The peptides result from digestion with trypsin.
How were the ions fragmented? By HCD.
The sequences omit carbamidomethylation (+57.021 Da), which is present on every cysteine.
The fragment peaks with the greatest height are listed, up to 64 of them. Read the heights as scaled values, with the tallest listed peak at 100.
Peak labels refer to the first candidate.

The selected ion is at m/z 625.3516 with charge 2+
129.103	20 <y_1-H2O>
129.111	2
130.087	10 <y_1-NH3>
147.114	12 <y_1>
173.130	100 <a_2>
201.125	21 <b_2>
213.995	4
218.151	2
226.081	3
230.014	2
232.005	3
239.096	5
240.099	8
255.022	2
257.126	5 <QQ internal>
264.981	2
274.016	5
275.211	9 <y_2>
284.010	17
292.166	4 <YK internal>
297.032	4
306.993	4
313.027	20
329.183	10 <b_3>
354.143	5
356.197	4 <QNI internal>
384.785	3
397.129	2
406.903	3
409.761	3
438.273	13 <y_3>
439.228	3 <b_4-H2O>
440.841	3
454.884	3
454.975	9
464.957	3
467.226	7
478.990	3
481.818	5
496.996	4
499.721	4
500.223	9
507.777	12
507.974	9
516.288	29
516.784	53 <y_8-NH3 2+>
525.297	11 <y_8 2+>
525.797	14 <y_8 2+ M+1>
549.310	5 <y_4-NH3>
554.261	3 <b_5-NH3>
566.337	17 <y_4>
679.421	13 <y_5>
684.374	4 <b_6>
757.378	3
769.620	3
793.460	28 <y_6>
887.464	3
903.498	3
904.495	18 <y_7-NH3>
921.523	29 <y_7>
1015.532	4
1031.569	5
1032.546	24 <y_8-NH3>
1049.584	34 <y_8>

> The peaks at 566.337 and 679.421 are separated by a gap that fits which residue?
Spacing 113.084 -> leucine or isoleucine (L/I), residue mass 113.084.

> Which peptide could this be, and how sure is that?
SIQQNIQYKK [confident, 99%]

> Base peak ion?
The peak at m/z 173.130 comes from a_2, that is, the first 2 residues (SI), charge 1+, minus CO.

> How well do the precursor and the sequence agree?
Theoretical m/z = 625.3486, thus error = +4.8 ppm.

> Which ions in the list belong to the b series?
b2, b3 and b6.